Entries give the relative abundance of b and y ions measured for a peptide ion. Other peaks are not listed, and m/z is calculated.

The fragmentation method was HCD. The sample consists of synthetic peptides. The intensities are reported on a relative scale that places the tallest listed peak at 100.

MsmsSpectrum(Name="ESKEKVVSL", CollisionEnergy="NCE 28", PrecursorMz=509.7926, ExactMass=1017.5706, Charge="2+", productMz=np.array([132.1019, 217.0819, 219.1339, 318.2024, 345.1768, 400.7292, 401.7553, 417.2708, 444.2453, 445.2713, 474.2195, 545.3657, 602.3144, 674.4083, 701.3828, 800.4512, 802.5033, 887.4833, 889.5353]), i=np.array([19.0, 3.0, 100.0, 9.0, 2.0, 3.0, 20.0, 1.0, 19.0, 35.0, 4.0, 9.0, 4.0, 16.0, 12.0, 29.0, 9.0, 7.0, 2.0]), ann=["y1", "b2", "y2", "y3", "b3", "b7^2", "y7^2", "y4", "b8^2", "y8^2", "b4", "y5", "b5", "y6", "b6", "b7", "y7", "b8", "y8"])

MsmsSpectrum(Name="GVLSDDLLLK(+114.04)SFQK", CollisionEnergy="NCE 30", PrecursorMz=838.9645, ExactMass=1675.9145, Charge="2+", productMz=np.array([147.1128, 157.0972, 270.1812, 275.1714, 357.2133, 422.2398, 472.2402, 509.2718, 587.2672, 603.3481, 660.8615, 700.3512, 704.3776, 751.4097, 760.9196, 810.4538, 813.4352, 864.4938, 926.5193, 977.5778, 1090.6619, 1168.6572, 1205.6888, 1320.7158, 1402.7577, 1407.7478, 1520.8319, 1530.8163]), i=np.array([13.0, 23.0, 28.0, 12.0, 10.0, 16.0, 3.0, 80.0, 12.0, 1.0, 2.0, 17.0, 17.0, 95.0, 21.0, 3.0, 16.0, 100.0, 8.0, 78.0, 25.0, 10.0, 25.0, 33.0, 2.0, 55.0, 12.0, 2.0]), ann=["y1", "b2", "b3", "y2", "b4", "y3", "b5", "y4", "b6", "y9^2", "y10^2", "b7", "y11^2", "y5", "y12^2", "y13^2", "b8", "y6", "b9", "y7", "y8", "b10", "y9", "y10", "b12", "y11", "y12", "b13"])

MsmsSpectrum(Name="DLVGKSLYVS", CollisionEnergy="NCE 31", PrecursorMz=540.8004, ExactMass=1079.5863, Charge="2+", productMz=np.array([106.0499, 205.1183, 229.1183, 328.1867, 357.2133, 368.1816, 385.2082, 438.7449, 488.2791, 513.3031, 600.3351, 713.4192, 753.4141, 852.4825, 876.4825, 975.5510]), i=np.array([54.0, 36.0, 100.0, 16.0, 4.0, 4.0, 5.0, 4.0, 2.0, 10.0, 5.0, 36.0, 46.0, 43.0, 80.0, 8.0]), ann=["y1", "y2", "b2", "b3", "b7^2", "y3", "b4", "b8^2", "b9^2", "b5", "b6", "b7", "y7", "y8", "b8", "b9"])

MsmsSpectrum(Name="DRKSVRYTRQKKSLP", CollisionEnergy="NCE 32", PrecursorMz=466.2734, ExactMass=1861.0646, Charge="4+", productMz=np.array([116.0706, 229.1547, 371.7196, 388.2195, 400.2303, 426.2543, 473.6040, 516.3024, 530.9861, 545.3130, 581.8256, 583.0198]), i=np.array([88.0, 1.0, 2.0, 2.0, 1.0, 8.0, 2.0, 8.0, 1.0, 12.0, 5.0, 100.0]), ann=["y1", "y2", "b6^2", "b9^3", "b3", "y10^3", "b11^3", "b12^3", "y13^3", "b13^3", "b9^2", "y14^3"])